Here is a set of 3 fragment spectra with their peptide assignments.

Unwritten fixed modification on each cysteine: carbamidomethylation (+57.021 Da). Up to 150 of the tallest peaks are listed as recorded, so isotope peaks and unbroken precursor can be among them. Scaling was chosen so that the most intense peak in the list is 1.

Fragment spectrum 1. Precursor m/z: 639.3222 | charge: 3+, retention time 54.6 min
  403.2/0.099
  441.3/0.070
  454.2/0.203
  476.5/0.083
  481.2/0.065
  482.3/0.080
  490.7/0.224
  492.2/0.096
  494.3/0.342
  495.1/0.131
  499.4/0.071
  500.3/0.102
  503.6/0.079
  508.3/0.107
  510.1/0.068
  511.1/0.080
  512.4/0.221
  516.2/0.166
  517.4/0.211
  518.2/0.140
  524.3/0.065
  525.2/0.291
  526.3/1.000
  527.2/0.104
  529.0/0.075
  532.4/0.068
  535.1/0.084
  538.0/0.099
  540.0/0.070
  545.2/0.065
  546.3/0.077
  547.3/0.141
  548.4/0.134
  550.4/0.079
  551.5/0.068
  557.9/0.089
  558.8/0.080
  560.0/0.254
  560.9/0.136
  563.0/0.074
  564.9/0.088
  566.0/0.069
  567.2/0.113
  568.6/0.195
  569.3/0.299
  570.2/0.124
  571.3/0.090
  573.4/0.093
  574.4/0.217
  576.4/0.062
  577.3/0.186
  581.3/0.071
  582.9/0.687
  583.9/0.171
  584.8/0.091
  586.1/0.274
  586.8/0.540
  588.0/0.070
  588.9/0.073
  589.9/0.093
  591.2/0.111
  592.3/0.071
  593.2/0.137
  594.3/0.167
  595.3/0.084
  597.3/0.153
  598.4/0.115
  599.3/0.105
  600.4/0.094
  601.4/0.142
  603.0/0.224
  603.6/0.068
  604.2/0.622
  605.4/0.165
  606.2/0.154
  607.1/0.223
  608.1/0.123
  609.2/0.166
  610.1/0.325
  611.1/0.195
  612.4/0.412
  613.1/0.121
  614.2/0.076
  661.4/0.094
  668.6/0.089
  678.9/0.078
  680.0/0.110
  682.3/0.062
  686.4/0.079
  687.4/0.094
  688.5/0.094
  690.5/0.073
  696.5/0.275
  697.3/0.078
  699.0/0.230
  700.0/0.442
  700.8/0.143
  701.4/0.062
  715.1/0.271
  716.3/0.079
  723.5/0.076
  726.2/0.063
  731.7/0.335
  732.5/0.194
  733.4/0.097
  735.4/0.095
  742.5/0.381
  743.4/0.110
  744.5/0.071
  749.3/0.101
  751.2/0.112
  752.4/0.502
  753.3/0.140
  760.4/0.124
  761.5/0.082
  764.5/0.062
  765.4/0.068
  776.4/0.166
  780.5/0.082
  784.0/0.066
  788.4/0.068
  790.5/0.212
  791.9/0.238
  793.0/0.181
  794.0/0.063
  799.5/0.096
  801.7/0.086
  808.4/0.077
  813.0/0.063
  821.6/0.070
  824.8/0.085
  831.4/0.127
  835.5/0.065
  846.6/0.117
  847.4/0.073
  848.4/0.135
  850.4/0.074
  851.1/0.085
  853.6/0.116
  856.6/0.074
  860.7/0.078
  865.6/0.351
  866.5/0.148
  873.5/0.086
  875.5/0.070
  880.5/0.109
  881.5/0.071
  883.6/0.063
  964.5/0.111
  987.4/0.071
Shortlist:
- AGHHQTAYNALLNAGESR[Label:13C(6)]: firm
Modified residues: a heavy SILAC label on R18
Annotated peaks: 454.2 is y4 | 525.2 is y5 +A | 752.4 is y7 +LN | 865.6 is y8 +L | 403.2 is b4 | 582.9 is b11^2 | 696.5 is b13^2 +LN | 731.7 is b14^2 +A | 760.4 is b15^2 +G | 753.3 is y7+i

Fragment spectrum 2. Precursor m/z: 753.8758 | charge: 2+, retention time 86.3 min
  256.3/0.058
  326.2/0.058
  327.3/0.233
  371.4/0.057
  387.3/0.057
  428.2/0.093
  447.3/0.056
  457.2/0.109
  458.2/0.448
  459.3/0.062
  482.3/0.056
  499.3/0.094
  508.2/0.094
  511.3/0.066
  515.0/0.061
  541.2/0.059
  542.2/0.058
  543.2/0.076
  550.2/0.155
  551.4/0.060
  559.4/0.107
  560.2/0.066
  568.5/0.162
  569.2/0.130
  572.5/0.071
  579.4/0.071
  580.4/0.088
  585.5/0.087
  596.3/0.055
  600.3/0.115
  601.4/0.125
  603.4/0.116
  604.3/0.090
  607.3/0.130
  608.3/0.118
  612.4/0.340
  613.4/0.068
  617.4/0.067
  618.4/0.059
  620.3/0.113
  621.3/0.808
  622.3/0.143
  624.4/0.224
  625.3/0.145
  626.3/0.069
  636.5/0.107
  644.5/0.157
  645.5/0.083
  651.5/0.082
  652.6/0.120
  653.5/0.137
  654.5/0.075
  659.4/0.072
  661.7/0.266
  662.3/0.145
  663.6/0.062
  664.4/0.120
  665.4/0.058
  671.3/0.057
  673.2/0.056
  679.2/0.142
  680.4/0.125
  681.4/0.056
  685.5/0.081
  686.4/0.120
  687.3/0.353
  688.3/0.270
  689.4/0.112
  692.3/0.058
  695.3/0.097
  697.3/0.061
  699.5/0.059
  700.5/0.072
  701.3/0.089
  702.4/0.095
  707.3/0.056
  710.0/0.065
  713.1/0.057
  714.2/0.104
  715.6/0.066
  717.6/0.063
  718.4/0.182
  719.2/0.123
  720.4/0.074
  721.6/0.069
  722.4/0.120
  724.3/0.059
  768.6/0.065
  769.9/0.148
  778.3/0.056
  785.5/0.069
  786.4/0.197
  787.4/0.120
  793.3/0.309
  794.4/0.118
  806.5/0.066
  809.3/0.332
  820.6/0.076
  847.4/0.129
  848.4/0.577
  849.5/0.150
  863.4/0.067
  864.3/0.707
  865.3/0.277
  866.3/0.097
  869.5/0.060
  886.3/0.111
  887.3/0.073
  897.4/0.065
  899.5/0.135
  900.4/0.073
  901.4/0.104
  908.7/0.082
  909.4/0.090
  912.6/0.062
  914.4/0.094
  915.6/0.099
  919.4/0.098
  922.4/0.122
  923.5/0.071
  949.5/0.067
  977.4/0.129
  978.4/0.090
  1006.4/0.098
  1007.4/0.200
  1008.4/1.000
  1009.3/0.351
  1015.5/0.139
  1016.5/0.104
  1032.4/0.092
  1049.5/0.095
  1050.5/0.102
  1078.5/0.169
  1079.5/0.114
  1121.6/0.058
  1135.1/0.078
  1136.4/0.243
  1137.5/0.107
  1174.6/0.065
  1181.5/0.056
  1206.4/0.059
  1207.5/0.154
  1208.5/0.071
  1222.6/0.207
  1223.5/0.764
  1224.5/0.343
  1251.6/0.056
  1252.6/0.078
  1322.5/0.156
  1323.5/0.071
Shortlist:
- ALVSQCNLYMAAR[Label:13C(6)15N(4)]: firm
Modified residues: a heavy SILAC label on R13
Annotated peaks: 327.3 is y3 +AAR[Label:13C(6)15N(4)] | 458.2 is y4 +M | 621.3 is y5 +Y | 848.4 is y7 +NL | 1008.4 is y8 +C | 1136.4 is y9 +Q | 1223.5 is y10 +S | 612.4 is y10^2 | 718.4 is y12^2 +LV | 499.3 is b5 | 659.4 is b6 +C | 1049.5 is b9 +NLY | 1251.6 is b11 +MA | 482.3 is b5-NH3 | 869.5 is b8-NH3 | 1032.4 is b9-NH3 | 1322.5 is y11 or b12 | 459.3 is y4+i | 622.3 is y5+i | 849.5 is y7+i | 1009.3 is y8+i | 1137.5 is y9+i | 1224.5 is y10+i

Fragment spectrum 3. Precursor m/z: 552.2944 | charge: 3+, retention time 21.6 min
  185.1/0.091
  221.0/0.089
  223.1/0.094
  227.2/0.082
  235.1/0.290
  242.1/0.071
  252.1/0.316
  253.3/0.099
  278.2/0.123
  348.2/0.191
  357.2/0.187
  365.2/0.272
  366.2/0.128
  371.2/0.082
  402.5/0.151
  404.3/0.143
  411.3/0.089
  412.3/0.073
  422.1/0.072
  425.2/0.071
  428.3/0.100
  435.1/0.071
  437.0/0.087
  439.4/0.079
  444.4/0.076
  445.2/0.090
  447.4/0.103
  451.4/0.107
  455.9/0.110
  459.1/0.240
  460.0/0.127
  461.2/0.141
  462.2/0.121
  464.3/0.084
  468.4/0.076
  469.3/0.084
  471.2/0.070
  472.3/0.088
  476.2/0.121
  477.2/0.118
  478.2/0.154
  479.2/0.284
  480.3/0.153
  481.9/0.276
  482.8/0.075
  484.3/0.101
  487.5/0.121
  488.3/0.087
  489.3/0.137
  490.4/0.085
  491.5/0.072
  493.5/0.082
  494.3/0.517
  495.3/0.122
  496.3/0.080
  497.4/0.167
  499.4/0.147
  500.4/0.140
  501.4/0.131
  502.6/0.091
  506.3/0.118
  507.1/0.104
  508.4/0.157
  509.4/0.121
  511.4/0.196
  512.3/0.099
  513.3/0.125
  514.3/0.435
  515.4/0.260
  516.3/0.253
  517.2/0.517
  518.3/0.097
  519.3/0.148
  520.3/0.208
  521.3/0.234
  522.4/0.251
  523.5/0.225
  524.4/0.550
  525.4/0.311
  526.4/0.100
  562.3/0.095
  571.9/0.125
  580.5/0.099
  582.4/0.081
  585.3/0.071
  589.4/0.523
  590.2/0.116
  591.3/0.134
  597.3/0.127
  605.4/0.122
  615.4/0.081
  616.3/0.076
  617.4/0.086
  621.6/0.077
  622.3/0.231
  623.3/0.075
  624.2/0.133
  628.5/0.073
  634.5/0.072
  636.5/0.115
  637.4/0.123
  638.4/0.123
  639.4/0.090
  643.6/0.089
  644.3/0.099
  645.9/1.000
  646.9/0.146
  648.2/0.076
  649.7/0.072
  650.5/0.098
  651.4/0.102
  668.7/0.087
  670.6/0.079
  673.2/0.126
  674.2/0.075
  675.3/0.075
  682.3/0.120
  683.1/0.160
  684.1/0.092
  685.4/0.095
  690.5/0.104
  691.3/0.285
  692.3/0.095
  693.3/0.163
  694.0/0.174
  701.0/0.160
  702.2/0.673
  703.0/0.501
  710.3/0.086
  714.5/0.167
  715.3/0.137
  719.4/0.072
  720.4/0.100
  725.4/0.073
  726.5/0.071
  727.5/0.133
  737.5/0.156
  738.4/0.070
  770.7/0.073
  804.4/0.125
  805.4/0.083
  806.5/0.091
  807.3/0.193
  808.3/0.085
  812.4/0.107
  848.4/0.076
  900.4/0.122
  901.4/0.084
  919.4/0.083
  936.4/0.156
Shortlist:
- NHIILQENAQHATR[Label:13C(6)15N(4)]: firm
Modified residues: a heavy SILAC label on R14
Annotated peaks: 185.1 is y1 +R[Label:13C(6)15N(4)] | 357.2 is y3 +AT | 494.3 is y4 +H | 622.3 is y5 +Q | 693.3 is y6 +A | 807.3 is y7 +N | 404.3 is y7^2 | 936.4 is y8 +E | 589.4 is y10^2 +LQ | 645.9 is y11^2 +I | 702.2 is y12^2 +I | 514.3 is y13^3 +H | 252.1 is b2 +NH | 365.2 is b3 +I | 478.2 is b4 +I | 591.3 is b5 +L | 719.4 is b6 +Q | 848.4 is b7 +E | 481.9 is b8^2 +N | 517.2 is b9^2 +A | 685.4 is b12^2 +QHA | 235.1 is b2-NH3 | 348.2 is b3-NH3 | 495.3 is y4+i | 623.3 is y5+i | 808.3 is y7+i

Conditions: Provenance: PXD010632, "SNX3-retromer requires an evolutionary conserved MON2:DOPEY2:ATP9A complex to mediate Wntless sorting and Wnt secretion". Source species: Homo sapiens. SILAC-labelled (light/medium/heavy) RPE-1 cells lysed in NP40 buffer; GFP nanotrap immunoisolation; pooled beads eluted in LDS buffer; SDS-PAGE separation; LC-MS/MS on LTQ Orbitrap Velos. Sample conditions: strain: RPE-1; material: cell lysate; extract: GFP nanotrap immunoprecipitation; silac channels: GFP (light), GFP-SNX3 (medium), GFP-SNX12 (heavy). Proteins were proteolysed with trypsin. Spectra were acquired by CID fragmentation; the instrument was LTQ Orbitrap Velos. Low-resolution MS/MS; allow 0.5 m/z on fragment masses.